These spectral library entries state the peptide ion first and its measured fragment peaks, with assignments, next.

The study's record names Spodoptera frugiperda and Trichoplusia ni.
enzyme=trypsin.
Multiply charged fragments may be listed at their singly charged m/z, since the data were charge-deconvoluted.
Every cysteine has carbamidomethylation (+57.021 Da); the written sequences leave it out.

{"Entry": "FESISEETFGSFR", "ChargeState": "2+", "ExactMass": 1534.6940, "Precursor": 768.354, "mass_to_charge": [120.081, 173.129, 175.119, 178.235, 186.091, 199.072, 201.124, 217.083, 249.124, 277.118, 288.155, 305.161, 312.157, 322.188, 346.140, 364.151, 409.222, 431.229, 449.229, 459.224, 466.242, 596.285, 613.310, 714.357, 825.394, 843.401, 954.431, 972.443, 1041.460, 1042.447, 1059.475, 1172.559, 1241.564, 1242.586, 1259.593, 1370.618, 1388.629], "i": [18, 8, 3, 1, 3, 2, 3, 3, 25, 27, 1, 1, 1, 2, 24, 18, 1, 3, 2, 1, 9, 1, 9, 17, 2, 21, 2, 22, 4, 2, 100, 17, 3, 2, 59, 1, 4], "annotation": ["Imm-F", "internal SI-CO", "y1", "", "", "internal ES-H2O", "internal SI", "internal ES", "a2", "b2", "internal SIS", "y2-NH3", "", "y2", "b3-H2O", "b3", "y3", "", "", "b4-H2O", "y4", "y5-NH3", "y5", "y6", "y7-H2O", "y7", "y8-H2O", "y8", "y9-H2O", "y9-NH3", "y9", "y10", "", "", "y11", "y12-H2O", "y12"]}
Assignment confidence: 0.99

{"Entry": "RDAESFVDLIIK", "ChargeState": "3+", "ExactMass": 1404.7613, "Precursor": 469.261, "mass_to_charge": [120.073, 120.081, 129.102, 130.086, 147.113, 147.389, 147.397, 178.212, 179.810, 199.182, 200.139, 223.108, 229.119, 235.110, 247.214, 260.196, 282.435, 328.187, 337.311, 342.202, 343.173, 362.170, 441.273, 444.221, 458.901, 472.215, 486.365, 531.252, 541.237, 559.247, 601.391, 678.318, 688.307, 700.461, 706.315, 920.413], "i": [5, 91, 9, 4, 22, 6, 19, 11, 4, 5, 7, 5, 6, 5, 4, 34, 5, 19, 4, 17, 20, 5, 7, 6, 5, 50, 7, 10, 55, 100, 61, 41, 18, 71, 60, 10], "annotation": ["", "Imm-F", "y1-H2O", "y1-NH3", "y1", "", "", "", "", "", "", "", "internal DL", "internal SF", "", "y2", "", "internal VDL", "", "internal DLI", "b3", "internal FVD", "internal VDLI", "a4", "", "b4", "y4", "a5", "b5-H2O", "b5", "y5", "a6", "b6-H2O", "y6", "b6", "b8"]}
Assignment confidence: 0.99

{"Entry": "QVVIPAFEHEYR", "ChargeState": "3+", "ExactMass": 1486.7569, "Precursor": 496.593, "mass_to_charge": [120.081, 127.087, 129.102, 136.076, 141.103, 147.113, 159.113, 169.097, 175.119, 182.128, 183.113, 185.165, 186.123, 187.108, 197.130, 200.140, 210.125, 213.162, 226.119, 228.133, 246.092, 254.150, 294.183, 300.138, 302.646, 309.193, 310.177, 325.187, 338.179, 345.164, 355.198, 358.163, 383.193, 398.150, 410.534, 422.276, 430.542, 439.536, 439.884, 440.703, 472.726, 533.294, 542.750, 550.298, 551.762, 556.753, 557.246, 590.366, 601.281, 604.282, 631.828, 646.375, 647.385, 733.333, 745.444, 746.451, 848.365, 859.493, 860.495, 880.396, 951.434, 1048.485, 1130.507, 1161.570], "i": [9, 3, 3, 4, 5, 3, 40, 6, 3, 7, 7, 8, 2, 7, 2, 11, 3, 2, 2, 2, 10, 6, 3, 2, 7, 7, 3, 2, 13, 2, 2, 2, 2, 2, 2, 7, 2, 4, 2, 7, 2, 10, 2, 3, 3, 6, 6, 6, 2, 20, 12, 3, 8, 12, 3, 10, 3, 2, 10, 23, 24, 100, 20, 5], "annotation": ["Imm-F", "", "", "Imm-Y", "internal PA-CO", "", "", "internal PA", "y1", "", "", "internal VI-CO", "", "", "", "a2", "b2-H2O", "internal VI", "", "b2", "", "", "", "", "y4^2+", "b3-H2O", "b3-NH3", "", "y2", "", "", "y5-H2O^2+", "", "", "", "b4-H2O", "", "", "", "y6^2+", "", "", "", "", "", "", "", "b6-H2O", "", "y4", "", "", "", "y5", "", "", "", "", "", "y6", "y7", "y8", "", "y9"]}
Assignment confidence: 0.99

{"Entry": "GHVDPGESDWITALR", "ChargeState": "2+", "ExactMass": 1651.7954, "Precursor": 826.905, "mass_to_charge": [167.093, 175.119, 178.061, 195.088, 276.147, 294.156, 318.148, 374.148, 409.183, 460.290, 759.451, 961.513, 1147.577, 1200.606, 1226.611, 1244.627, 1342.629, 1359.655, 1458.719, 1617.759], "i": [7, 2, 7, 45, 2, 15, 2, 2, 19, 2, 14, 7, 7, 2, 5, 100, 2, 27, 15, 3], "annotation": ["a2", "y1", "", "b2", "b3-H2O", "b3", "", "", "b4", "y4", "y6", "y8", "y10", "", "y11-H2O", "y11", "y12-NH3", "y12", "y13", ""]}
Assignment confidence: 0.99